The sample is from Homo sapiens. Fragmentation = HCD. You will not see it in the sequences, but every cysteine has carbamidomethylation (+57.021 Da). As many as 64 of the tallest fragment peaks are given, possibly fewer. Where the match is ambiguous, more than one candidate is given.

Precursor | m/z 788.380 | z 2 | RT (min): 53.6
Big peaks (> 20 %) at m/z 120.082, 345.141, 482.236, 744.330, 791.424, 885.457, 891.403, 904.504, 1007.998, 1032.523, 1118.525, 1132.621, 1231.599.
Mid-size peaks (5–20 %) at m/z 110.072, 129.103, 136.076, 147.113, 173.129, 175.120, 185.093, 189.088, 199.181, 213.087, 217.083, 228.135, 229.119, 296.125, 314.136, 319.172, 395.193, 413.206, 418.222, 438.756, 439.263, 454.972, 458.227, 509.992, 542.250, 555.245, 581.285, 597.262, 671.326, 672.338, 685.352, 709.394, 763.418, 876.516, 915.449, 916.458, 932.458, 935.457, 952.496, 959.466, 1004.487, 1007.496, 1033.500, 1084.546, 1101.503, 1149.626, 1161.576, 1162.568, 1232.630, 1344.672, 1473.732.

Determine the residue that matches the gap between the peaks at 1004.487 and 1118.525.
Observed 114.038, residue mass 114.043, matched to asparagine (N).

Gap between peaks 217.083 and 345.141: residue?
For a gap of 128.058, the match is glutamine (Q), with residue mass 128.059.

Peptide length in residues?
The peptide has 13 residues.

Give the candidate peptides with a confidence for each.
1. SEQINIFFDYSGR - high, 99%

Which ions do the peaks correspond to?
- y1, 175.12
- y3, 319.17
- y4, 482.24
- y5, 597.26
- y6, 744.33
- y7, 891.40
- y8, 1004.49
- y9, 1118.53
- y10, 1231.60
- b2, 217.08
- b3, 345.14
- b4, 458.23
- b6, 685.35
- y9-NH3, 1101.50
- y11-H2O^2, 671.33
- b5-NH3, 555.25
- a2, 189.09
- int(IN), 228.14
- imm(F), 120.08
- imm(Y), 136.08

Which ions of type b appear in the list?
b2, b3, b4 and b6.

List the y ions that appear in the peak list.
y1, y3, y4, y5, y6, y7, y8, y9 and y10.

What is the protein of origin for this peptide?
Cytoplasmic dynein 1 intermediate chain 2 (DYNC1I2, Q13409), residues 238 to 250.